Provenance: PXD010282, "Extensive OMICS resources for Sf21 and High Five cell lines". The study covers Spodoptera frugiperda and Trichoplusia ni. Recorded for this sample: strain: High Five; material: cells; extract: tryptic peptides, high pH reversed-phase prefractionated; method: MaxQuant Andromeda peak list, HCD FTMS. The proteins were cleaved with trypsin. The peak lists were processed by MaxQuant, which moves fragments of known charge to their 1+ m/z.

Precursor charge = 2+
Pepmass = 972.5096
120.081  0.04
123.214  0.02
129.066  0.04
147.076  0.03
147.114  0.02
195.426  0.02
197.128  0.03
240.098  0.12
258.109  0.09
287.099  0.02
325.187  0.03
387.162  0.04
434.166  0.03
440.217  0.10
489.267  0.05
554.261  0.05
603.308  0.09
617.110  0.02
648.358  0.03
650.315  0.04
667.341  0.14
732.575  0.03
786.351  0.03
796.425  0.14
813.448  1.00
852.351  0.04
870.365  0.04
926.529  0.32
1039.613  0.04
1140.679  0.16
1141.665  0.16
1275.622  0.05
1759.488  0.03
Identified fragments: {"147.114": "y1", "489.267": "y4", "603.308": "y5", "813.448": "y7", "926.529": "y8", "1039.613": "y9", "258.109": "b2", "796.425": "y7-NH3", "240.098": "b2-H2O", "387.162": "b3-H2O", "786.351": "b7-H2O", "287.099": "int. GDN", "325.187": "int. PLN", "434.166": "int. FGDN", "440.217": "int. PLND", "554.261": "int. PLNDN", "667.341": "int. PLNDNI", "120.081": "imm. F"}
Candidate: EQFGDNLTLLPLNDNIK
Confidence in the match: confident
Other candidates: none close
Molecular formula: C86H138N22O29
Calculated monoisotopic mass: 1943.0000 Da
Precursor error: +2.4 ppm
Bond coverage: 7 of 16
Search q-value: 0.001
Residues whose order the peaks leave open: E1-Q2, F3-T8, P11-L12, D14-I16